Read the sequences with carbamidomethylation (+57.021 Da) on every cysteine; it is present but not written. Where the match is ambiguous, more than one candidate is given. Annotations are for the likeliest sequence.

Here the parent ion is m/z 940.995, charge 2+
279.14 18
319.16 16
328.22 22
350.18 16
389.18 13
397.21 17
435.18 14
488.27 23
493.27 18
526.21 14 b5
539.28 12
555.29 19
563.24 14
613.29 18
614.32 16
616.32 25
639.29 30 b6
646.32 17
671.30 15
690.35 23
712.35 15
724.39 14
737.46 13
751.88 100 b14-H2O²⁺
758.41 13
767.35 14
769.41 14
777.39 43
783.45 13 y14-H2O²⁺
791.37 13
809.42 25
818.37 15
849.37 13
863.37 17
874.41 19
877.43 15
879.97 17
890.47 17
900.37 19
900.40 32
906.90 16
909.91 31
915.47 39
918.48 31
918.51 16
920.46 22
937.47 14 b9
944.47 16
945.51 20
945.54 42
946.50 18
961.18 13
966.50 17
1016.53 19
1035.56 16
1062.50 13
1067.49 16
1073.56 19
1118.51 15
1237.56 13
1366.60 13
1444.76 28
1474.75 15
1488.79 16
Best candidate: [-17.0265]-QDAIDLLQGHYIVAVSR (toss-up)
Precursor neutral mass: 1879.975 Da

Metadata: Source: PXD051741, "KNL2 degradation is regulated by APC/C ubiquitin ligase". The biological material was derived from Arabidopsis thaliana. Sample conditions: extract: IgG bead affinity purification, in-gel tryptic digest. The digest was prepared with trypsin. Acquisition instrument: maXis.